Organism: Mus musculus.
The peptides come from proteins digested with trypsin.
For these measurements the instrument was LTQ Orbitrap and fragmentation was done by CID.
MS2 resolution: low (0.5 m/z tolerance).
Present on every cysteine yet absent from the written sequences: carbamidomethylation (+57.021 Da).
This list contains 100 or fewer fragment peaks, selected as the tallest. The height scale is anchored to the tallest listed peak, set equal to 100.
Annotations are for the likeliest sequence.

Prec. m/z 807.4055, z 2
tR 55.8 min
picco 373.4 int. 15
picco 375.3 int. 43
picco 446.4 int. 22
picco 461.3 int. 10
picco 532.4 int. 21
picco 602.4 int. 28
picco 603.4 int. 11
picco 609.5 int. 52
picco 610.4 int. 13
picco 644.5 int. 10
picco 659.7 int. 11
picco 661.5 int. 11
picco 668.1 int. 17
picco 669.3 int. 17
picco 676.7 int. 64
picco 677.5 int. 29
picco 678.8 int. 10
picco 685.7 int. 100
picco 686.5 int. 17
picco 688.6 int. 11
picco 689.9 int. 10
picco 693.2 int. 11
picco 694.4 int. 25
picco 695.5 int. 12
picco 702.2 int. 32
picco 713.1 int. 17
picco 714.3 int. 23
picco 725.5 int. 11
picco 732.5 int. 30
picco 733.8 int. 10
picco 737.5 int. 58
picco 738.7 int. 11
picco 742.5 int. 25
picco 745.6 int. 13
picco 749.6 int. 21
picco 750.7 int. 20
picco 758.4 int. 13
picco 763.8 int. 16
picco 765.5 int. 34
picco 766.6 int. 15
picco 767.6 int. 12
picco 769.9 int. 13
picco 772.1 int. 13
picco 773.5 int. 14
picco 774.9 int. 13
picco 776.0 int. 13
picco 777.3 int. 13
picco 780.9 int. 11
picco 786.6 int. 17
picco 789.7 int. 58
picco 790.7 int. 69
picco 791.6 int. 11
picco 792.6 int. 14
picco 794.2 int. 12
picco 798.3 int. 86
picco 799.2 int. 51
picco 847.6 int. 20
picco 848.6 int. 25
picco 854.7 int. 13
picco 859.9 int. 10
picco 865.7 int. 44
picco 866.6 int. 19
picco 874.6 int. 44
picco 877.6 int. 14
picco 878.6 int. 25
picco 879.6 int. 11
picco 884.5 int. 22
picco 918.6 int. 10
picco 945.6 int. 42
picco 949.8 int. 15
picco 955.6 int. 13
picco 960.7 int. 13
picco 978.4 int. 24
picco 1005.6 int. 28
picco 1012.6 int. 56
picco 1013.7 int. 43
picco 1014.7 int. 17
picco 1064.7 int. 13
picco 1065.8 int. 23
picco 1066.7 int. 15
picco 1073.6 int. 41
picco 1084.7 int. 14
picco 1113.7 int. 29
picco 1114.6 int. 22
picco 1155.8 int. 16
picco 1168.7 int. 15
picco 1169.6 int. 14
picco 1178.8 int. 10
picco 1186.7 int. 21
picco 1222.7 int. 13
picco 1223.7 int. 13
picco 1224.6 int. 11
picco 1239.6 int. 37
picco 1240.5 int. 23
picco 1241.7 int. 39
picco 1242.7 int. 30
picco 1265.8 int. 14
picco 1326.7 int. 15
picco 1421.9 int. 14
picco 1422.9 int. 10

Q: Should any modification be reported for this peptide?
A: Negative.

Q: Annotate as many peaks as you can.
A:
  375.3 y_3 +SLR
  446.4 y_4 +A
  609.5 y_5 +Y
  737.5 y_6 +Q
  865.7 y_7 +Q
  1012.6 y_8 +F
  1113.7 y_9 +T
  1241.7 y_10 +Q
  685.7 y_11(2+) +Q
  373.4 b_3 +MIQ
  602.4 b_5 +QT
  877.6 b_7 +FQ
  1005.6 b_8 +Q
  1168.7 b_9 +Y
  1239.6 b_10 +A
  1326.7 b_11 +S
  1223.7 y_10-H2O
  732.5 b_6-NH3
  1421.9 b_12-H2O
  798.3 precursor-H2O(2+)
  603.4 b_5 isotope
  610.4 y_5 isotope
  738.7 y_6 isotope
  866.6 y_7 isotope
  1013.7 y_8 isotope
  1114.6 y_9 isotope
  1224.6 y_10-H2O isotope
  1240.5 b_10 isotope
  1242.7 y_10 isotope
  1422.9 b_12-H2O isotope

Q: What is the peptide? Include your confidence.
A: MIQQTFQQYASLR
Conf.: 0.99
Alternatives: nothing close

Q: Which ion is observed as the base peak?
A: The ion y_11(2+) gives the peak at m/z 685.7; it corresponds to the last 11 residues (QQTFQQYASLR), charge 2+.

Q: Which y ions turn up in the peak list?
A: y3, y4, y5, y6, y7, y8, y9, y10 and y11.

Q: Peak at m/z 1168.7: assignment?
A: m/z 1168.7 is b_9: the first 9 residues (MIQQTFQQY), charge 1+.

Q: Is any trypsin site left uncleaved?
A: Count: 0.